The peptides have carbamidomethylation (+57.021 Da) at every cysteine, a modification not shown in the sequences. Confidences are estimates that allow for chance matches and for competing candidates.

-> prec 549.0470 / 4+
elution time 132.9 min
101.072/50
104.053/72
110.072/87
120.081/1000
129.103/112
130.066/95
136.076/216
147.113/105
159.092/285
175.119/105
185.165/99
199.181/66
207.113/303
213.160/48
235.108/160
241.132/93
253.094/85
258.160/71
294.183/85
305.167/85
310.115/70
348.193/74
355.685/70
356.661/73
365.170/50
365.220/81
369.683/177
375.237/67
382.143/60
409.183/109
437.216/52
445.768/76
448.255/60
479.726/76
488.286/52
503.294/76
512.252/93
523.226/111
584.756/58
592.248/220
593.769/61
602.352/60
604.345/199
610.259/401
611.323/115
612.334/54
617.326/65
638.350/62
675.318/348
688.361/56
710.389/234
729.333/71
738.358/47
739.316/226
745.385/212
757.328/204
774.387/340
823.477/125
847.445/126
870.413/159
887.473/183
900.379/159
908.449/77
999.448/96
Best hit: HKIPVMALVGNDAGWTQISR
Probability: 0.90
Formula: C97H157N29O27S
Calculated monoisotopic mass: 2192.1524 Da
Mass error: +2.9 ppm
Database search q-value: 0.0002
Taxon: Homo sapiens
Neutral mass: 2192.159 Da
Order taken from the database: H1-L8, V9-D12, G14-W15, I18-S19
Marked peaks: imm(W) (159.09), y5 (604.35), y7 (847.45), y1 (175.12), imm(H) (110.07), y4 (503.29), b8^2 (445.77), imm(M) (104.05), y3 (375.24), b12^2 (638.35), imm(Q) (101.07)

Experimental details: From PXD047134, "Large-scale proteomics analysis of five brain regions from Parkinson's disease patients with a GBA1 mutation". Sample: Homo sapiens. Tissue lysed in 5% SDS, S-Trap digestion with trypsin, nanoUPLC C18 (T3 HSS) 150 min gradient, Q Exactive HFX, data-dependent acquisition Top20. Conditions of this sample: material: brain tissue; clinical group: idiopathic Parkinson's disease. The proteins had been digested by trypsin. Which fragmentation method? HCD.